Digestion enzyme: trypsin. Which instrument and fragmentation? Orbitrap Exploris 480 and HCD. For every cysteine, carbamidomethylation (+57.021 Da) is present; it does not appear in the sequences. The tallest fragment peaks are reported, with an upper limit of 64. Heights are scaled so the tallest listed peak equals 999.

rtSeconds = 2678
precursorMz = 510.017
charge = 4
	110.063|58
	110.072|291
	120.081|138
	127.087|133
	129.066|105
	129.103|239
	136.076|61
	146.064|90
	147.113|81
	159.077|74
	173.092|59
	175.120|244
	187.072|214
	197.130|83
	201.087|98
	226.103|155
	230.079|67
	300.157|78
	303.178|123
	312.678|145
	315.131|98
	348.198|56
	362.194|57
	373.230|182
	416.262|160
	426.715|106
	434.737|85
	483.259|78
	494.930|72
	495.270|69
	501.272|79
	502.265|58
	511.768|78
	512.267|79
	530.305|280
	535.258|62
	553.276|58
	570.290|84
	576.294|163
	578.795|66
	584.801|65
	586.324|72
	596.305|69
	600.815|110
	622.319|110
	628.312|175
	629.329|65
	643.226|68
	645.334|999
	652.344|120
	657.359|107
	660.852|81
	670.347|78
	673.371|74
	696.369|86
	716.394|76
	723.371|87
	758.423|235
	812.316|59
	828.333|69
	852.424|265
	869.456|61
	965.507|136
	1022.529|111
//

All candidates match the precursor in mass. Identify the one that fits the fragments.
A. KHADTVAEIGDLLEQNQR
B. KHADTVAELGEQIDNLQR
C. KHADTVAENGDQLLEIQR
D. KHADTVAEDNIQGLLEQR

B.

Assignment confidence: very high, 99%
Annotated peaks: 110.072 = Imm-H, 159.077 = int AD-CO, 173.092 = int AE-CO, 175.120 = y1, 187.072 = int AD, 201.087 = int AE, 230.079 = int DN, 300.157 = int VAE, 303.178 = y2, 315.131 = int GEQ, 362.194 = b7++, 416.262 = y3, 426.715 = b8++, 434.737 = y7-H2O++, 483.259 = b9++, 511.768 = b10++, 512.267 = b10++ isotope, 530.305 = y4, 535.258 = b5-H2O, 553.276 = b5, 576.294 = b11++, 584.801 = y10-NH3++, 628.312 = y5-NH3, 645.334 = y5, 652.344 = b6, 758.423 = y6, 852.424 = b8, 869.456 = y7-NH3, 965.507 = b9, 1022.529 = b10